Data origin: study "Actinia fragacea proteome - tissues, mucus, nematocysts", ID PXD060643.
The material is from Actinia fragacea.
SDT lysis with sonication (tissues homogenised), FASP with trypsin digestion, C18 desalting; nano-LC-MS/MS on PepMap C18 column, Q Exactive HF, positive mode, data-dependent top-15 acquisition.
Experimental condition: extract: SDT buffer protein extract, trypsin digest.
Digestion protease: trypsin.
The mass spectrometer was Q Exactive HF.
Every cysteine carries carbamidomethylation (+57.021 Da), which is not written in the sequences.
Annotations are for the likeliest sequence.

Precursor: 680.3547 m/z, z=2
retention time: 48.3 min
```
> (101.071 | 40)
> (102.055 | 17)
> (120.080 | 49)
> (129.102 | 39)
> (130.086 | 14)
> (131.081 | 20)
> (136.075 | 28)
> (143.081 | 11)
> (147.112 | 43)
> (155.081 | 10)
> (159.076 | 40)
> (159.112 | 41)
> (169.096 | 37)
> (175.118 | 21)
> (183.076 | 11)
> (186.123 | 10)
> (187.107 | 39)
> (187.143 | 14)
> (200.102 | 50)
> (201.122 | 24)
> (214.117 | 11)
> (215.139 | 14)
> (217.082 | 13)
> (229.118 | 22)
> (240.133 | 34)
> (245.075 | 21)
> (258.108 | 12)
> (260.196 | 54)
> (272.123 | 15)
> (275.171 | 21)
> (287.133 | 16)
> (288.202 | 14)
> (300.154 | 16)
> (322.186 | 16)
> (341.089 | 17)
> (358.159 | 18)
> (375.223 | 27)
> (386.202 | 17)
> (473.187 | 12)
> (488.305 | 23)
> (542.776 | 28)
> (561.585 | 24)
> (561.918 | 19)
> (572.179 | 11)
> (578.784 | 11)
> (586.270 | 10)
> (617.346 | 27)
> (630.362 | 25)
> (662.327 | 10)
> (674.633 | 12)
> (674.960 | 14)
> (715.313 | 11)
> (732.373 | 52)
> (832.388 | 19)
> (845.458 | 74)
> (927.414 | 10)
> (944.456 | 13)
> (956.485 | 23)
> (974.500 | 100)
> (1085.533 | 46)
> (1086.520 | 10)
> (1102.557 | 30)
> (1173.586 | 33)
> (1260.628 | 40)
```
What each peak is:
147.11 → y1+ +K
260.20 → y2+ +L
375.22 → y3+ +D
488.31 → y4+ +L
617.35 → y5+ +E
732.37 → y6+ +D
845.46 → y7+ +L
974.50 → y8+ +E
1102.56 → y9+ +Q
1173.59 → y10+ +A
1260.63 → y11+ +S
187.11 → b2+ +VS
386.20 → b4+ +AQ
129.10 → y1-H2O+
130.09 → y1-NH3+
956.49 → y8-H2O+
1085.53 → y9-NH3+
542.78 → y9-H2O++
578.78 → y10-NH3++
169.10 → b2-H2O+
240.13 → b3-H2O+
159.11 → a2+
131.08 → int SA-CO
159.08 → int SA
200.10 → int AQ
201.12 → int LD-CO
217.08 → int DE-CO
229.12 → int LD
245.08 → int DE
258.11 → int QE
287.13 → int SAQ
358.16 → int ELD
473.19 → int DELD
101.07 → Q immonium
102.06 → E immonium
Sequence: VSAQELDELDLK (confidence 0.99)
Elemental formula: C58H98N14O23 | Calculated mass: 1358.6929 Da | Precursor mass error: +1.4 ppm | Matched intensity: 71% | Bonds covered: 11 of 11 | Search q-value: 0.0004 | Precursor neutral mass: 1358.695 Da | Order taken from the database: none